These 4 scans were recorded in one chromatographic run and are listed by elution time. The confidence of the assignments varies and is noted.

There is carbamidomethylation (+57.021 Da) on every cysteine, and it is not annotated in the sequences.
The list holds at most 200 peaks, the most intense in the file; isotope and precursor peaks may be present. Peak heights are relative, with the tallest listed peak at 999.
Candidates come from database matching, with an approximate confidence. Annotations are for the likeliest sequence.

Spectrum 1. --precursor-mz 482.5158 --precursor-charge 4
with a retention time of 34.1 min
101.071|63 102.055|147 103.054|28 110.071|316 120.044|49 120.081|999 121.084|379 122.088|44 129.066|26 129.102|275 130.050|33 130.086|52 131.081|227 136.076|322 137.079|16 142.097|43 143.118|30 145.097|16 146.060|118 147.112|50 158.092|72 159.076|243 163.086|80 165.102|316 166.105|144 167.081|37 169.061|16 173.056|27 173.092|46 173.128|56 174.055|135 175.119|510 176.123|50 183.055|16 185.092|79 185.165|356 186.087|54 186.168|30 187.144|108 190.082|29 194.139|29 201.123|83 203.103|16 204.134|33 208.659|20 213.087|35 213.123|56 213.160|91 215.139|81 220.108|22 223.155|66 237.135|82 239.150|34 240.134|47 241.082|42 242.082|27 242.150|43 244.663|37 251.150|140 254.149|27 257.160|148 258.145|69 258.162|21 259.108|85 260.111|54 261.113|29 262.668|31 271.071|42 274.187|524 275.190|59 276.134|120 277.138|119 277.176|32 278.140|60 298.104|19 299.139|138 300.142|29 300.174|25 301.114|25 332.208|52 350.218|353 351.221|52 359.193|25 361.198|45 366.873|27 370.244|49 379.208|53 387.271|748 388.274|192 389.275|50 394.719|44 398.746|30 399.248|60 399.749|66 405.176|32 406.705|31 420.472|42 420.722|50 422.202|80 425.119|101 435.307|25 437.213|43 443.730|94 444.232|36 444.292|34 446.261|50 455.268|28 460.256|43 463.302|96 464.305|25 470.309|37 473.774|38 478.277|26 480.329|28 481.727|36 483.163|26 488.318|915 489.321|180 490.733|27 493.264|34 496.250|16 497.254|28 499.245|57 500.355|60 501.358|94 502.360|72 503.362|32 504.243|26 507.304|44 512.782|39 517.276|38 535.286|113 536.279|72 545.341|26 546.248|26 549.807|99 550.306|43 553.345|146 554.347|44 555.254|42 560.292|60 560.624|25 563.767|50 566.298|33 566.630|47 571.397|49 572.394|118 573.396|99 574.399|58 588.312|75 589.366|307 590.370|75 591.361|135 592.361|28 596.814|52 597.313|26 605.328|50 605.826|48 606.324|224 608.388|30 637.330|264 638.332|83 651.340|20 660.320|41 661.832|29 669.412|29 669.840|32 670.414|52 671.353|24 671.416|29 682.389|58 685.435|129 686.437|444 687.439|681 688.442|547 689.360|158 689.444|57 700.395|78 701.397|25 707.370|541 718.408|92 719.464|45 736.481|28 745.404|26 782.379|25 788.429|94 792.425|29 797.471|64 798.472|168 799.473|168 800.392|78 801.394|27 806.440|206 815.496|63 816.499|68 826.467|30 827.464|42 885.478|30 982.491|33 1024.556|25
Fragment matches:
175.119 → y1 +R
274.187 → y2 +V
387.271 → y3 +L
194.139 → y3^2
488.318 → y4 +T
244.663 → y4^2
589.366 → y5 +T
718.408 → y6 +E
213.160 → b2 +LV
350.218 → b3 +H
463.302 → b4 +L
591.361 → b5 +Q
455.268 → b7^2 +KW(kyn)
1024.556 → b8 +D
512.782 → b8^2
361.198 → b9^3 +G
669.840 → b11^2 +QE
158.092 → y1-NH3
257.160 → y2-NH3
370.244 → y3-NH3
470.309 → y4-H2O
700.395 → y6-H2O
885.478 → y8-H2O
443.730 → y8-NH3^2
332.208 → b3-H2O
446.261 → b7-H2O^2
596.814 → b10-NH3^2
185.165 → a2
435.307 → a4
301.114 → int DGQ
379.208 → int HLQ
478.277 → int VHLQ
507.304 → int HLQK
101.071 → imm(Q)
102.055 → imm(E)
110.071 → imm(H)
176.123 → y1 isotope
186.168 → a2 isotope
258.162 → y2-NH3 isotope
275.190 → y2 isotope
351.221 → b3 isotope
388.274 → y3 isotope
389.275 → y3 2nd isotope
444.232 → y8-NH3^2 isotope
464.305 → b4 isotope
489.321 → y4 isotope
590.370 → y5 isotope
592.361 → b5 isotope
597.313 → b10-NH3^2 isotope
701.397 → y6-H2O isotope
Assignment: LVHLQKW(kyn)DGQETTLVR - moderate
Neutral mass: 1926.034 Da

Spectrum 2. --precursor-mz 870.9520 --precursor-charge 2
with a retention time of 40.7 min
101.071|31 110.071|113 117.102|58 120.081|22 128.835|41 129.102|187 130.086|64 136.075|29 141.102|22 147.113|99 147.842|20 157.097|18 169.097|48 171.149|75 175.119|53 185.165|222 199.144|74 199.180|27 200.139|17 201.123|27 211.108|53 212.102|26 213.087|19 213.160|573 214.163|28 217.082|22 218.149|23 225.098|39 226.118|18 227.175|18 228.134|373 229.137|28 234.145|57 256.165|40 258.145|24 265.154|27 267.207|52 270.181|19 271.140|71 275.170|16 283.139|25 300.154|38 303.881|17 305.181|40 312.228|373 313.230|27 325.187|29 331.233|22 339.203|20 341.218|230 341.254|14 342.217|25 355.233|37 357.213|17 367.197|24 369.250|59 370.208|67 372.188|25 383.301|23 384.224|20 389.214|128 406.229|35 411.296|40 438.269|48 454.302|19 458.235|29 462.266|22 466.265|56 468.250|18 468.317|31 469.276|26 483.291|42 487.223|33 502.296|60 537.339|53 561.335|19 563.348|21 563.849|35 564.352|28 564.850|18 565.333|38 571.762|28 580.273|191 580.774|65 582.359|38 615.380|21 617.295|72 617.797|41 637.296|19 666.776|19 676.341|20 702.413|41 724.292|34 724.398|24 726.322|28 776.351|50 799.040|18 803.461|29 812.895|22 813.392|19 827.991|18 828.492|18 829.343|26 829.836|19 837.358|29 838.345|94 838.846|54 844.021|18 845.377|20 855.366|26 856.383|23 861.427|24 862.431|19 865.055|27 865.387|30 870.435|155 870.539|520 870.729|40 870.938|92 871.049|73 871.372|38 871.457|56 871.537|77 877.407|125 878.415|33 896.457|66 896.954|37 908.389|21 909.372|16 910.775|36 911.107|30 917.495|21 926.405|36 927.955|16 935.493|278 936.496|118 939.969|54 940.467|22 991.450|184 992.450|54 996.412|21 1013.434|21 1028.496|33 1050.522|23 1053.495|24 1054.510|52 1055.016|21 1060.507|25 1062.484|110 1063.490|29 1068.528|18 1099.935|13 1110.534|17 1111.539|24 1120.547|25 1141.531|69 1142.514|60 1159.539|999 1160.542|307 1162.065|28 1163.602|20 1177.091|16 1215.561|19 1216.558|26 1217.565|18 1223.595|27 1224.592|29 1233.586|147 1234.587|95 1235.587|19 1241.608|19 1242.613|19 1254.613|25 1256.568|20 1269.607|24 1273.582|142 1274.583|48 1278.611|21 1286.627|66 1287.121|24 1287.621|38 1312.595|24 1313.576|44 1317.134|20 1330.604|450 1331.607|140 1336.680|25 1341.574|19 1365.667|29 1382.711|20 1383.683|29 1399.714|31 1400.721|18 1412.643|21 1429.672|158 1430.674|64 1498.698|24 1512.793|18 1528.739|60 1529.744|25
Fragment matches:
147.113 → y1 +K
234.145 → y2 +S
305.181 → y3 +A
406.229 → y4 +T
877.407 → y8
991.450 → y9 +N
1062.484 → y10 +A
1159.539 → y11 +P
580.273 → y11^2
1273.582 → y12 +N
637.296 → y12^2
1330.604 → y13 +G
1429.672 → y14 +V
1528.739 → y15 +V
213.160 → b2 +VI
312.228 → b3 +V
411.296 → b4 +V
468.317 → b5 +G
582.359 → b6 +N
129.102 → y1-H2O
130.086 → y1-NH3
487.223 → y9-H2O^2
1141.531 → y11-H2O
1142.514 → y11-NH3
571.762 → y11-NH3^2
1312.595 → y13-H2O
1313.576 → y13-NH3
1412.643 → y14-NH3
812.895 → y16-NH3^2
565.333 → b6-NH3
185.165 → a2
383.301 → a4
141.102 → int PA-CO
157.097 → int VG
169.097 → int PA
171.149 → int VV-CO
199.144 → int VV
212.102 → int NP
256.165 → int VVG
271.140 → int VGN
283.139 → int NPA
369.250 → int IVVG
370.208 → int VVGN
214.163 → b2 isotope
313.230 → b3 isotope
580.774 → y11^2 isotope
813.392 → y16-NH3^2 isotope
878.415 → y8 isotope
992.450 → y9 isotope
1063.490 → y10 isotope
1160.542 → y11 isotope
1274.583 → y12 isotope
1331.607 → y13 isotope
1430.674 → y14 isotope
1529.744 → y15 isotope
Assignment: VIVVGNPANTN(-nh3)CLTASK - moderate
Neutral mass: 1739.889 Da

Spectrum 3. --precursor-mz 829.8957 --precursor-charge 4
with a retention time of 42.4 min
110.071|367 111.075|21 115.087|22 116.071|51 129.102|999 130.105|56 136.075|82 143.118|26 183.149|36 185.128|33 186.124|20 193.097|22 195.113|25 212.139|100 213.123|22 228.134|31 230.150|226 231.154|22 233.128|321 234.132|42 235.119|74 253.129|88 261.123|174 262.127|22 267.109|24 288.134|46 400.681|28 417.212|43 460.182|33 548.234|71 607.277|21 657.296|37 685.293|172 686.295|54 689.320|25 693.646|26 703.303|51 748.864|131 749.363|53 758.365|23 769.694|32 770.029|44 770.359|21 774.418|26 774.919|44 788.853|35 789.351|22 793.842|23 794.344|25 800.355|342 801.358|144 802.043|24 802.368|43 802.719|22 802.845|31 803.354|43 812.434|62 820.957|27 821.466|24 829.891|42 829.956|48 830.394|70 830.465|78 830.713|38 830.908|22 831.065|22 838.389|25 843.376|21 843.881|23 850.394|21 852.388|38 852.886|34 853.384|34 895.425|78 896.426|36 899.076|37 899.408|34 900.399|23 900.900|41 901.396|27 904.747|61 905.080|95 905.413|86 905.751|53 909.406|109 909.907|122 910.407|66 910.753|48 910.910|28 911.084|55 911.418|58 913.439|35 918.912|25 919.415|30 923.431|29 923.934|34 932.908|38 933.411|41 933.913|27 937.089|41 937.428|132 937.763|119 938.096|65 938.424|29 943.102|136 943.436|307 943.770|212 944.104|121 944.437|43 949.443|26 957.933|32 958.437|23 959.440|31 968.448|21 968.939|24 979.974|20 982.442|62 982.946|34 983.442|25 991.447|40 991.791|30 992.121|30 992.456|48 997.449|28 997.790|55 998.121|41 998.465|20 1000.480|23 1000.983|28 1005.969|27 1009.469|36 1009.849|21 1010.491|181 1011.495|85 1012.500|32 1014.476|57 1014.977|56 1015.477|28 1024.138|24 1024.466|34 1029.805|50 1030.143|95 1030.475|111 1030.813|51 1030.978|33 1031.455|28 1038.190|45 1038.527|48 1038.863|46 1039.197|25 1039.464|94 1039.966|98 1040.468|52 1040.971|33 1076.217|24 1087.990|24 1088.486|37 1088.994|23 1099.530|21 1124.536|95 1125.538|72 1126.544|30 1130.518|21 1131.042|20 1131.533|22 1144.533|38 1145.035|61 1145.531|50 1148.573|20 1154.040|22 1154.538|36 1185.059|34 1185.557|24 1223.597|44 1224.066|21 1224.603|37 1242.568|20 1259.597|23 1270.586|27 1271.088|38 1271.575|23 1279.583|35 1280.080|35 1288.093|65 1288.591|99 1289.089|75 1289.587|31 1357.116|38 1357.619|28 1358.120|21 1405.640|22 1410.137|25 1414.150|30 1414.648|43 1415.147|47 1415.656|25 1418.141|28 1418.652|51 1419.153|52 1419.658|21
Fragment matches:
116.071 → y1 +P
253.129 → y2 +H
703.303 → y6
800.355 → y7 +P
400.681 → y7^2
913.439 → y8 +L
1010.491 → y9 +P
1124.536 → y10 +N
1223.597 → y11 +V
923.431 → y16^2
979.974 → y17^2 +L
1270.586 → y23^2
910.753 → y24^3 +W(kyn)
1414.150 → y25^2 +P
943.102 → y25^3
997.449 → y26^3 +Y
1029.805 → y27^3 +P
230.150 → b2 +TK
949.443 → b8
1154.040 → b20^2
769.694 → b20^3
802.043 → b21^3 +P
235.119 → y2-H2O
685.293 → y6-H2O
895.425 → y8-H2O
1357.116 → y24-NH3^2
1405.640 → y25-NH3^2
212.139 → b2-H2O
213.123 → b2-NH3
1145.035 → b20-H2O^2
829.891 → parent^4
460.182 → int PW(kyn)GD
548.234 → int PTGYE
110.071 → imm(H)
136.075 → imm(Y)
111.075 → imm(H) isotope
231.154 → b2 isotope
686.295 → y6-H2O isotope
770.029 → b20^3 isotope
770.359 → b20^3 2nd isotope
801.358 → y7 isotope
802.368 → y7 2nd isotope
896.426 → y8-H2O isotope
911.084 → y24^3 isotope
911.418 → y24^3 2nd isotope
923.934 → y16^2 isotope
943.436 → y25^3 isotope
943.770 → y25^3 2nd isotope
944.104 → y25^3 3rd isotope
997.790 → y26^3 isotope
998.121 → y26^3 2nd isotope
1011.495 → y9 isotope
1012.500 → y9 2nd isotope
1030.143 → y27^3 isotope
1030.475 → y27^3 2nd isotope
1030.813 → y27^3 3rd isotope
1125.538 → y10 isotope
1126.544 → y10 2nd isotope
1145.531 → b20-H2O^2 isotope
1154.538 → b20^2 isotope
1224.603 → y11 isotope
1271.088 → y23^2 isotope
1357.619 → y24-NH3^2 isotope
1358.120 → y24-NH3^2 2nd isotope
1414.648 → y25^2 isotope
1415.147 → y25^2 2nd isotope
1415.656 → y25^2 3rd isotope
Assignment: TKPYPW(kyn)GDGNHTLFHNSHVNPLPTGYEHP - strong
Error: +1.5 ppm; Intensity explained: 42%; Neutral mass: 3315.554 Da

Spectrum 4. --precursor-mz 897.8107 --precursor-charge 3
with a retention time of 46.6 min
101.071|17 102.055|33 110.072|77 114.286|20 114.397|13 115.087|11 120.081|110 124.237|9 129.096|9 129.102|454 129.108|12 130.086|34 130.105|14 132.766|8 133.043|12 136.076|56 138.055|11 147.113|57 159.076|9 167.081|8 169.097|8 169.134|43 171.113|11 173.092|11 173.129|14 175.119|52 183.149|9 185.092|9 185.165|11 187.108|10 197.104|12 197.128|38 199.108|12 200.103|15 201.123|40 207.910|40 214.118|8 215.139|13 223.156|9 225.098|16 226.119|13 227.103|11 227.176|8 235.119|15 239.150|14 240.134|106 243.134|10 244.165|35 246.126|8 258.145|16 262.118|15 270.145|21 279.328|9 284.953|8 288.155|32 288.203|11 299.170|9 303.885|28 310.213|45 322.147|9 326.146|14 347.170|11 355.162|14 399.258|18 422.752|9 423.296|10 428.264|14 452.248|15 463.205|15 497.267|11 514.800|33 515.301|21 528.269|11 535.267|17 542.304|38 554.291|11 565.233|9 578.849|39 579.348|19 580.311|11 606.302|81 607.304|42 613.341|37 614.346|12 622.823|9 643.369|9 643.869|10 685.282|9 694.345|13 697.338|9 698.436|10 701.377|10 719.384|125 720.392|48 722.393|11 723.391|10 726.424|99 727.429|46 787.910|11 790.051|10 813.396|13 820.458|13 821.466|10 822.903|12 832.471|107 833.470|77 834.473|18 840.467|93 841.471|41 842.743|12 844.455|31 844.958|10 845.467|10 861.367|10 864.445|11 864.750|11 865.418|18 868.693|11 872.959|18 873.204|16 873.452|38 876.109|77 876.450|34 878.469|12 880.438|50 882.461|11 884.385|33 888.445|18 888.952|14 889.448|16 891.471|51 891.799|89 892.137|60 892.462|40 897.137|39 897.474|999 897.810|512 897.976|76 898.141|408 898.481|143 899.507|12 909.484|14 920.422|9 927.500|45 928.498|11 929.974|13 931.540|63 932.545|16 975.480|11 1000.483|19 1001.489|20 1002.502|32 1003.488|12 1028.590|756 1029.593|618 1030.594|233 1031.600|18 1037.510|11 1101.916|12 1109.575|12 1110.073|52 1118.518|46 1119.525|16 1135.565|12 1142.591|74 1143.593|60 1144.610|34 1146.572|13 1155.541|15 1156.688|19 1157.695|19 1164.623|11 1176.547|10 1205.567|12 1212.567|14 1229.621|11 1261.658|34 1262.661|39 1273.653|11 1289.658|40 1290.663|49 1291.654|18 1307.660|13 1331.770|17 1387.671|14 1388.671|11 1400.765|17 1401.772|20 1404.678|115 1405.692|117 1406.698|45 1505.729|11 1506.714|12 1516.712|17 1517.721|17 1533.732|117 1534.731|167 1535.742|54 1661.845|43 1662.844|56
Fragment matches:
175.119 → y1 +R
288.203 → y2 +L
535.267 → y4 +SC
606.302 → y5 +A
719.384 → y6 +I
832.471 → y7 +I
931.540 → y8 +V
1028.590 → y9 +P
514.800 → y9^2
1156.688 → y10 +K
578.849 → y10^2
643.369 → y11^2 +E
1400.765 → y12 +D
428.264 → b4
542.304 → b5 +N
613.341 → b6 +A
726.424 → b7 +L
840.467 → b8 +N
927.500 → b9 +S
1142.591 → b11 +TN
1289.658 → b12 +F
1404.678 → b13 +D
1533.732 → b14 +E
701.377 → y6-H2O
872.959 → y15-H2O^2
873.452 → y15-NH3^2
239.150 → b2-NH3
120.081 → b2-NH3^2
909.484 → b9-H2O
1387.671 → b13-NH3
1516.712 → b14-NH3
822.903 → b15-NH3^2
899.507 → a9
1261.658 → a12
1505.729 → a14
891.471 → parent-NH3^3
897.137 → parent^3
159.076 → int AS
169.134 → int PV-CO
173.092 → int TA
197.128 → int PV
227.176 → int II
240.134 → int EK-H2O
258.145 → int EK
262.118 → int NF
299.170 → int NAL
310.213 → int PVI
423.296 → int PVII
102.055 → imm(E)
133.043 → imm(C(cam))
515.301 → y9^2 isotope
579.348 → y10^2 isotope
607.304 → y5 isotope
614.346 → b6 isotope
643.869 → y11^2 isotope
720.392 → y6 isotope
727.429 → b7 isotope
833.470 → y7 isotope
834.473 → y7 2nd isotope
841.471 → b8 isotope
891.799 → parent-NH3^3 isotope
892.137 → parent-NH3^3 2nd isotope
897.474 → parent^3 isotope
897.810 → parent^3 2nd isotope
898.141 → parent^3 3rd isotope
928.498 → b9 isotope
932.545 → y8 isotope
1029.593 → y9 isotope
1030.594 → y9 2nd isotope
1031.600 → y9 3rd isotope
1143.593 → b11 isotope
1157.695 → y10 isotope
1262.661 → a12 isotope
1290.663 → b12 isotope
1388.671 → b13-NH3 isotope
1401.772 → y12 isotope
1405.692 → b13 isotope
1406.698 → b13 2nd isotope
1517.721 → b14-NH3 isotope
1534.731 → b14 isotope
1535.742 → b14 2nd isotope
Assignment: VRTANALNSTNFDEKPVIIASCLR at M+2 - very strong
Intensity explained: 71%; Neutral mass: 2690.410 Da (M+2 peak)

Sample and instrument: Taxonomy: Homo sapiens. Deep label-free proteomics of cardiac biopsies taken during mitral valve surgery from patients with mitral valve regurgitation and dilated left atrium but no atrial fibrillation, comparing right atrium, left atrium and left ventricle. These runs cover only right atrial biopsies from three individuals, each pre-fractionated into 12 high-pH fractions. Sample details: material: right atrium biopsy; clinical group: mitral valve regurgitation; fraction: 4. Digestion of the proteins employed trypsin. Spectra from Q Exactive, fragmentation method HCD.